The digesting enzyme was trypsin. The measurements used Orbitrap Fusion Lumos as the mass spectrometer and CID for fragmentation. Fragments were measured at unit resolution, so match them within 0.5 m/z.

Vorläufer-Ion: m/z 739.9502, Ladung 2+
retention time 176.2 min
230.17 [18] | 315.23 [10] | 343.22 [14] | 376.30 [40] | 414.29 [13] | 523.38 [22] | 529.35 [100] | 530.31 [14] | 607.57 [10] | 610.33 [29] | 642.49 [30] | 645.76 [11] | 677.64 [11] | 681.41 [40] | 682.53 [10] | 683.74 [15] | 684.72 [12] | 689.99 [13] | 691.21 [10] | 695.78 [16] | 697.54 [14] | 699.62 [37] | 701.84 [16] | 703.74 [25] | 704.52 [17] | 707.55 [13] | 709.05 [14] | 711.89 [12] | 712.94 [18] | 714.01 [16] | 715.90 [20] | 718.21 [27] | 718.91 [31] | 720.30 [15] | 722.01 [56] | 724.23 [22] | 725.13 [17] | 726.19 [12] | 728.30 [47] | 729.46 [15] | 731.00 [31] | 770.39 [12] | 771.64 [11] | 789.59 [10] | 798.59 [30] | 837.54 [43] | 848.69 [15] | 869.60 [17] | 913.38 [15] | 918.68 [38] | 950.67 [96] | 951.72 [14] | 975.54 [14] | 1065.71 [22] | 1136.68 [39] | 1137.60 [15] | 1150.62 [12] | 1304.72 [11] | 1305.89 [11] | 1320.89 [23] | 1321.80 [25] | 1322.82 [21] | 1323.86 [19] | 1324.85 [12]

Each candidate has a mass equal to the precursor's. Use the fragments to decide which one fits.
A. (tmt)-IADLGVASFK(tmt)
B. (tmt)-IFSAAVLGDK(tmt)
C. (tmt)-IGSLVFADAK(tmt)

Answer: A
For the b and y ions, the match counts are 15 for A, 3 for B and 4 for C.

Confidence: 99%
Fragment matches:
| m/z | ion |
|---|---|
| 315.23 | a1 |
| 343.22 | b1 |
| 376.30 | y1 |
| 414.29 | b2 |
| 523.38 | y2 |
| 529.35 | b3 |
| 530.31 | b3+i |
| 610.33 | y3 |
| 642.49 | b4 |
| 681.41 | y4 |
| 682.53 | y4+i |
| 699.62 | b5 |
| 731.00 | precursor-18^2 |
| 798.59 | b6 |
| 837.54 | y6 |
| 869.60 | b7 |
| 950.67 | y7 |
| 951.72 | y7+i |
| 1065.71 | y8 |
| 1136.68 | y9 |
| 1137.60 | y9+i |